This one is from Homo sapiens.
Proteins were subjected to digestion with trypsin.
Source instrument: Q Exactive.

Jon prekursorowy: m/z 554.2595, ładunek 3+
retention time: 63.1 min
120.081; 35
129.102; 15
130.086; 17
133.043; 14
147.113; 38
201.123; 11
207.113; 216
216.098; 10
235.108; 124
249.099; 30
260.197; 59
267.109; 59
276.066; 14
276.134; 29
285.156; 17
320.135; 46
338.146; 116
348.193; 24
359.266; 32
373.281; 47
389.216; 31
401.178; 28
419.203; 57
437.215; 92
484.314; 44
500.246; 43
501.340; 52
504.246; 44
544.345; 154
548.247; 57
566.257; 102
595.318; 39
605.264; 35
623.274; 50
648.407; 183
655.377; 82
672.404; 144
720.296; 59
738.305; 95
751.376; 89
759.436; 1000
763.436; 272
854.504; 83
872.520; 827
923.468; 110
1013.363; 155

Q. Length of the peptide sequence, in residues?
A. Peptide length = 14 residues.

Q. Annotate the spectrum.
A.
y1: 147.113
y2: 260.197
y3: 373.281
y4: 501.340
y5: 648.407
y6: 763.436
y7: 923.468
b2: 267.109
b3: 338.146
b4: 437.215
b5: 566.257
b6: 623.274
b7: 738.305
b9: 1013.363
y1-H2O: 129.102
y1-NH3: 130.086
y4-NH3: 484.314
b2-H2O: 249.099
b3-H2O: 320.135
b4-H2O: 419.203
b6-H2O: 605.264
b7-H2O: 720.296
internal-FQL: 389.216
internal-DFQL: 504.246
imm(F): 120.081
imm(C(cam)): 133.043

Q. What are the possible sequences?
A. EHAVEGDC[Carbamidomethyl]DFQLLK (0.99)

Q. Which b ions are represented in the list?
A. b2, b3, b4, b5, b6, b7 and b9.

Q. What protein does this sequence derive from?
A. Alpha-2-HS-glycoprotein (AHSG, P02765), residues 107 to 120.